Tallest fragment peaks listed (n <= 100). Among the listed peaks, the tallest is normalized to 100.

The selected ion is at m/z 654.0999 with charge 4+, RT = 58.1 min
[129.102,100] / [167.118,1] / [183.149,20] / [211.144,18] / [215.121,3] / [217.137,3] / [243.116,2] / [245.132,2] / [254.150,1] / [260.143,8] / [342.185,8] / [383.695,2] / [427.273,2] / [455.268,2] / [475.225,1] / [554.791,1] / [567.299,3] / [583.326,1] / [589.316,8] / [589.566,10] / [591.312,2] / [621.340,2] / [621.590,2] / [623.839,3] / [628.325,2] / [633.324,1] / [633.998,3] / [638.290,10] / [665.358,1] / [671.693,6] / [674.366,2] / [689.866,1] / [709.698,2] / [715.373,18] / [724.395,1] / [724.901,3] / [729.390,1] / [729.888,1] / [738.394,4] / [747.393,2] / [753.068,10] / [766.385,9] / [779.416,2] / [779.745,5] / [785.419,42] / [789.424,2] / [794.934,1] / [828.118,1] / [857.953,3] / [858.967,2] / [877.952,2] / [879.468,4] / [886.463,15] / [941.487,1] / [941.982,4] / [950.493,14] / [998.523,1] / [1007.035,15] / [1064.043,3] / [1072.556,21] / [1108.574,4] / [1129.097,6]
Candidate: MKPLMLQGHERAITQIKYNREG (confidence 0.99)
PTMs: none
Monoisotopic mass: 2612.3679 Da
Matched intensity: 68%
Bond coverage: 15 of 21
Order not shown by the fragments: R11-I13, T14-Q15, N19-G22
Ion assignments: 475.225 y4, 638.290 y5, 766.385 y6, 383.695 y6^2+, 879.468 y7, 1108.574 y9, 554.791 y9^2+, 724.901 y12^2+, 789.424 y13^2+, 857.953 y14^2+, 886.463 y15^2+, 591.312 y15^3+, 950.493 y16^2+, 633.998 y16^3+, 1007.035 y17^2+, 671.693 y17^3+, 1072.556 y18^2+, 715.373 y18^3+, 1129.097 y19^2+, 753.068 y19^3+, 785.419 y20^3+, 589.316 y20^4+, 828.118 y21^3+, 621.340 y21^4+, 260.143 b2, 877.952 y15-17^2+, 941.487 y16-18^2+, 941.982 y16-17^2+, 998.523 y17-17^2+, 1064.043 y18-17^2+, 243.116 b2-17, 794.934 b14-18^2+, 183.149 internal PL-28, 211.144 internal PL, 217.137 internal LM-28, 245.132 internal LM, 342.185 internal PLM, 455.268 internal PLML, 583.326 internal PLMLQ, 589.566 y20^4+ M+1, 621.590 y21^4+ M+1

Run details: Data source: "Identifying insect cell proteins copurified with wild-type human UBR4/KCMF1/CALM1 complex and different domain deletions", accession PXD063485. Biological source: Trichoplusia ni. Conditions of this sample: strain: High Five cells; material: purified recombinant human UBR4/KCMF1/CALM1 complex with copurified insect proteins; extract: HisTrap affinity and size-exclusion purification. Proteolysis: Asp-N. MS/MS on Orbitrap Exploris 480, fragmentation by HCD.